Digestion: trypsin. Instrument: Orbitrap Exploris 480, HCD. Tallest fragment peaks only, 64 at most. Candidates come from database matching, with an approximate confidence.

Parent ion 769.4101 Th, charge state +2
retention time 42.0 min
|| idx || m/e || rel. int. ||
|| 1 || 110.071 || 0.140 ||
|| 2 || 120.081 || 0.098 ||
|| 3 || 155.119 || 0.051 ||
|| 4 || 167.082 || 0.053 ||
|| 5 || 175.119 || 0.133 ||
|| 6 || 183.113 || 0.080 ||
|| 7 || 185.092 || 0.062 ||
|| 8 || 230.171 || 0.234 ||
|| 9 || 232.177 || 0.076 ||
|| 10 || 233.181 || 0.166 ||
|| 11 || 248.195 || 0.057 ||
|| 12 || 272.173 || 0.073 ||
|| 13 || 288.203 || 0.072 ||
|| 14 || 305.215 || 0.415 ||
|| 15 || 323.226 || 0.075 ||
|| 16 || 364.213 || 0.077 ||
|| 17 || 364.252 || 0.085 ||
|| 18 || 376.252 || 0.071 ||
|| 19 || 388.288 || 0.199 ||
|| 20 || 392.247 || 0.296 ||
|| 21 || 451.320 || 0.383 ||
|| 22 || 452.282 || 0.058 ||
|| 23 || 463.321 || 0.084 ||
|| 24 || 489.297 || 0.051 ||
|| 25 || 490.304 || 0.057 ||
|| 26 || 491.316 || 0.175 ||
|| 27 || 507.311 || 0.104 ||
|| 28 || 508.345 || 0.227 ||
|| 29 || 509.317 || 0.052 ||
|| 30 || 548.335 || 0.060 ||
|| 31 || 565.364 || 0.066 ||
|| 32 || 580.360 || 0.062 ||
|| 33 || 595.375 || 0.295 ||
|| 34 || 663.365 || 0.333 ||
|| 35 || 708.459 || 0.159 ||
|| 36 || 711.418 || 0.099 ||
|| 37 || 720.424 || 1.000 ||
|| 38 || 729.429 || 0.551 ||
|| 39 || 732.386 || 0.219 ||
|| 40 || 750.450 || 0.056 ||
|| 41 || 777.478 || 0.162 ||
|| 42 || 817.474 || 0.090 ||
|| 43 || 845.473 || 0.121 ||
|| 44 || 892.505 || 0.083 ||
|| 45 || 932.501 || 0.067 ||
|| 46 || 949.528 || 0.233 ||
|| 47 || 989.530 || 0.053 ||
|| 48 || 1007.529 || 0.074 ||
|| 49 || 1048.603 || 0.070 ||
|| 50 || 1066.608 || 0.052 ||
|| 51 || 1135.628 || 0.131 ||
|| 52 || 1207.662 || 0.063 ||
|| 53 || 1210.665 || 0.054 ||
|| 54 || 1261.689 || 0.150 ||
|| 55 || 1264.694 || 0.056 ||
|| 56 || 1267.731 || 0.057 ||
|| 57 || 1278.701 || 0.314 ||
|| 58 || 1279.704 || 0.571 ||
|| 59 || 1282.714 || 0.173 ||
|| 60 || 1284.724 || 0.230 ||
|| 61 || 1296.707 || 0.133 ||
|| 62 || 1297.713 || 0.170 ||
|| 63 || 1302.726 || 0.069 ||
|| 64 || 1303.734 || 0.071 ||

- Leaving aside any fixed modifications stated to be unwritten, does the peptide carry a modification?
  Yes, the peptide has a TMTpro tag on the N-terminus, phosphorylation on S5 and a TMTpro tag on K9.

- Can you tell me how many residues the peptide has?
  Residues: 9.

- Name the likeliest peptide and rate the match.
  #1 [TMTpro]-SVGDS[Phospho]LSGK[TMTpro]: confident

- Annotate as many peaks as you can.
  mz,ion
451.320,y_1
508.345,y_2
595.375,y_3
708.459,y_4
392.247,b_1
491.316,b_2
548.335,b_3
663.365,b_4
777.478,y_5-H3PO4
892.505,y_6-H3PO4
949.528,y_7-H3PO4
1048.603,y_8-H3PO4
732.386,b_5-H3PO4
845.473,b_6-H3PO4
932.501,b_7-H3PO4
989.530,b_8-H3PO4
364.252,a_1
463.321,a_2
720.424,precursor-H3PO4++
305.215,cleaved tag

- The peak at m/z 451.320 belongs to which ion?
  The signal at m/z 451.320 corresponds to y_1, namely the last residue (K), charge 1+.

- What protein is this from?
  MAX gene-associated protein (MGA, Q8IWI9), residues 572 to 580.